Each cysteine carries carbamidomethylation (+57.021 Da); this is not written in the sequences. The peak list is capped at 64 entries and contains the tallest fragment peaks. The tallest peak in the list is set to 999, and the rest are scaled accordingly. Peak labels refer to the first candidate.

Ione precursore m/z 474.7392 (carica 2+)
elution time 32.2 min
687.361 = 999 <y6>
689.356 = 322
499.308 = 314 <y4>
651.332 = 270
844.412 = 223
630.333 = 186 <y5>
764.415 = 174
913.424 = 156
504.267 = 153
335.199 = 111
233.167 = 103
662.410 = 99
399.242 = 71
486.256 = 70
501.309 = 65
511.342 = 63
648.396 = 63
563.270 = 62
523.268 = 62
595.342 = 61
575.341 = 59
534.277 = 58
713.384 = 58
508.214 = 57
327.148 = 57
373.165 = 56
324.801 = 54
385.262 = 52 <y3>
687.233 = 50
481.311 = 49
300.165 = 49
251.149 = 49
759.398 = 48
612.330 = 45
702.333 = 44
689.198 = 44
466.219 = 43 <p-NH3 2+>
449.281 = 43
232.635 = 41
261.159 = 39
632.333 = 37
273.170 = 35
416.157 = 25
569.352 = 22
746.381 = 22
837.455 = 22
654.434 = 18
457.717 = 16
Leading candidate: NFGMNLPR (confidence 0.95)
Molecular formula: C41H65N13O11S
Monoisotopic mass: 947.4647 Da
Precursor mass error: -0.9 ppm
Intensity explained: 33%
Backbone bonds with an ion: 4 of 7
Measured neutral mass: 947.464 Da

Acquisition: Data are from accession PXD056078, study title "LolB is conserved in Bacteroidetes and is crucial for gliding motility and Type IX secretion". Source organism: Flavobacterium johnsoniae. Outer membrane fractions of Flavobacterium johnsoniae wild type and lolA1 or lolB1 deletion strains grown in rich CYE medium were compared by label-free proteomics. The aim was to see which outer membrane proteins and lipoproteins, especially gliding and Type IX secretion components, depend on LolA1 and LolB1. The digesting enzyme was trypsin. Tandem mass spectra were obtained on timsTOF Pro.